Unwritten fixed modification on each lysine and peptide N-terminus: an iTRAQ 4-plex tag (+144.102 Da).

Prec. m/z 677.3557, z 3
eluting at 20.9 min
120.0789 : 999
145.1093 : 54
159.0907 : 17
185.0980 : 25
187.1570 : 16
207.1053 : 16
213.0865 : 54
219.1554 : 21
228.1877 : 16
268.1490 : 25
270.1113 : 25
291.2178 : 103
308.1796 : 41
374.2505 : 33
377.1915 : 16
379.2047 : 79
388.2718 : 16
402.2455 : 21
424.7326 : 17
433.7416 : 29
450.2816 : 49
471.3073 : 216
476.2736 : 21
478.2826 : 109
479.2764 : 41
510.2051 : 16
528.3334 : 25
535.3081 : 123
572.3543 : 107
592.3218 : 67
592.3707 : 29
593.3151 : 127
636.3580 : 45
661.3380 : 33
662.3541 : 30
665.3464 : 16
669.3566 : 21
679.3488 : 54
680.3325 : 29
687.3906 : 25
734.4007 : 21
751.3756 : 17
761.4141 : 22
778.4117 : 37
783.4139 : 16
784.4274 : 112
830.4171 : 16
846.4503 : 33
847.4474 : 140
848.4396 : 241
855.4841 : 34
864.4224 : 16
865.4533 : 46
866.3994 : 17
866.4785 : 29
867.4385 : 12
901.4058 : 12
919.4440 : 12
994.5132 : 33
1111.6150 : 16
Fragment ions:
- immonium F, 120.0789
- tag ion, 145.1093
- PD internal, 213.0865
- y3^2, 268.1490
- y1, 291.2178
- b1, 308.1796
- y2-CH4SO, 374.2505
- b2, 379.2047
- y6^2, 424.7326
- a3, 450.2816
- y3-CH4SO, 471.3073
- b3, 478.2826
- y3, 535.3081
- y4-CH4SO, 572.3543
- b4, 592.3218
- y4, 636.3580
- b5-H2O, 661.3380
- b5-NH3, 662.3541
- b5, 679.3488
- y5-CH4SO, 687.3906
- y5, 751.3756
- b6-NH3, 761.4141
- b6, 778.4117
- y6-CH4SO, 784.4274
- y6-H2O, 830.4171
- b7-H2O, 847.4474
- y6, 848.4396
- y7-CH4SO, 855.4841
- b7, 865.4533
- y7, 919.4440
- b8-H2O, 994.5132
- b9, 1111.6150
Suggested sequence: YAVNSVSFVAPDTPM(ox)K
Reliability: near certain
Other possibilities: none in contention
Elemental formula: C86[13C]6H144N20[15N]2O27S; Monoisotopic mass: 2029.0434 Da; Share of listed intensity explained: 81%; Backbone bonds with an ion: 13 of 15; From protein: Multicopper oxidase, type 1 (COLO4_26051, A0A1R3HZ71); Protein's organism: Corchorus olitorius

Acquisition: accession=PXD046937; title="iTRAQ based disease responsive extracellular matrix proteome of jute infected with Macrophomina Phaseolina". Sample source (organism): Corchorus olitorius. Experimental condition: run type: fraction series; material: seedling extracellular matrix; extract: CaCl2-extracted cell wall proteins; itraq mix: uninfected control (114), Macrophomina phaseolina infected 24 h (115), 48 h (116), 96 h (117); fraction: SCX fraction 6. For digestion, trypsin was used. Measurements were performed with TripleTOF 6600 as the instrument.